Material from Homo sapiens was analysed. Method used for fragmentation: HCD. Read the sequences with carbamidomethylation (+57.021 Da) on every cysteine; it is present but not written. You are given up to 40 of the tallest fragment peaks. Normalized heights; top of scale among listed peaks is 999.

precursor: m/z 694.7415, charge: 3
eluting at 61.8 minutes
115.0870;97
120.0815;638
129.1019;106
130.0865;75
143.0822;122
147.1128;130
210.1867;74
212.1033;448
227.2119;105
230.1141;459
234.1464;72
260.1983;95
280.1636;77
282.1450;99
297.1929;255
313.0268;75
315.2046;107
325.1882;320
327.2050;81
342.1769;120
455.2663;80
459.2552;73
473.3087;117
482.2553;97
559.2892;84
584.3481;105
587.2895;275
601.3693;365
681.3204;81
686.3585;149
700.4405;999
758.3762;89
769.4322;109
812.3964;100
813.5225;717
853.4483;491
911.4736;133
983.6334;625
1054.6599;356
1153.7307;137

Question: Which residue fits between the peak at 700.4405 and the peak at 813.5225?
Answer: The spacing of 113.0820 matches leucine or isoleucine (L/I), whose residue mass is 113.0841.

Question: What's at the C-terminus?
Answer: That is lysine (K).

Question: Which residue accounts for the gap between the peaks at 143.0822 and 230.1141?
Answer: With a residue mass of 87.0320, serine (S) matches the gap of 87.0319.

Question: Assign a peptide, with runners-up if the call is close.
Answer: AASLPTTMGVVAGILVQNVLK
How sure: 99%

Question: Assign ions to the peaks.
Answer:
115.0870 a2
129.1019 y1-H2O
130.0865 y1-NH3
143.0822 b2
147.1128 y1
212.1033 b3-H2O
230.1141 b3
260.1983 y2
325.1882 b4-H2O
327.2050 internal NVL
342.1769 internal VQN
455.2663 internal LVQN
473.3087 y4
584.3481 y5-NH3
587.2895 internal PTTMGV
601.3693 y5
700.4405 y6
812.3964 b9-H2O
813.5225 y7
911.4736 b10-H2O
983.6334 y9
1054.6599 y10
1153.7307 y11

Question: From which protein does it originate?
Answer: Ubiquitin-like modifier-activating enzyme 5 (UBA5, Q9GZZ9), residues 251 to 271.

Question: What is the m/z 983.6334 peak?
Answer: The ion y9 accounts for m/z 983.6334: the last 9 residues (GILVQNVLK), charge 1+.

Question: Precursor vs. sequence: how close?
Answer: A theoretical m/z of 694.7379 puts the error at +5.2 ppm.